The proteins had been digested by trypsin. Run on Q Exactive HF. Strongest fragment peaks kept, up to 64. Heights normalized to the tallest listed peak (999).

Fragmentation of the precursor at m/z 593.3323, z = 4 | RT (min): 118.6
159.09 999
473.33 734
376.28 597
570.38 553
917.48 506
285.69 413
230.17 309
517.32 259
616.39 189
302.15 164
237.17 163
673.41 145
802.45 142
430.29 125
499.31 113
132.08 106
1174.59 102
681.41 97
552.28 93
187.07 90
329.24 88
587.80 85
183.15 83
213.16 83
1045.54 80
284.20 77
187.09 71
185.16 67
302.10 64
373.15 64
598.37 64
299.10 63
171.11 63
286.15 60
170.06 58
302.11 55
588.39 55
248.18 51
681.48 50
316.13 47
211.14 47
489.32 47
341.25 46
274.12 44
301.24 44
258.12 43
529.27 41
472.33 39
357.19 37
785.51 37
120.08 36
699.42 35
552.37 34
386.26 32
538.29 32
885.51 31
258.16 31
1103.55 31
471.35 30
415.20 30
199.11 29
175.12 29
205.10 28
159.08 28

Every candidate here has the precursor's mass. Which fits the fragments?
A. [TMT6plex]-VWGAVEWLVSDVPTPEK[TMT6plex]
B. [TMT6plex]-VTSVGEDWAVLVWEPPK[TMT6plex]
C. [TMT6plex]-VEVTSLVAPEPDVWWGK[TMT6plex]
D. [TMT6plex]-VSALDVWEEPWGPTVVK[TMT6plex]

The answer is B, [TMT6plex]-VTSVGEDWAVLVWEPPK[TMT6plex]. Per candidate, the matched b and y ions number 2 for A, 16 for B, 2 for C and 2 for D.

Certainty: firm
Peaks accounted for: 159.08 [int. GE-CO] | 159.09 [Imm-W] | 171.11 [int. AV] | 185.16 [int. VL-CO] | 187.07 [int. GE] | 213.16 [int. VL] | 230.17 [whole tag] | 237.17 [y2^2] | 258.12 [int. WA] | 258.16 [int. VW-CO] | 274.12 [int. DW-CO] | 284.20 [int. AVL] | 285.69 [y3^2] | 286.15 [int. VW] | 301.24 [a1] | 302.10 [int. GED] | 302.11 [int. DW] | 316.13 [int. WE] | 329.24 [b1] | 357.19 [int. WAV] | 373.15 [int. DWA] | 376.28 [y1] | 415.20 [int. VWE] | 430.29 [b2] | 473.33 [y2] | 489.32 [a3] | 499.31 [b3-H2O] | 517.32 [b3] | 552.37 [y3-H2O] | 570.38 [y3] | 588.39 [a4] | 598.37 [b4-H2O] | 616.39 [b4] | 673.41 [b5] | 681.41 [y4-H2O] | 699.42 [y4] | 802.45 [b6] | 885.51 [y5] | 917.48 [b7] | 1103.55 [b8] | 1174.59 [b9]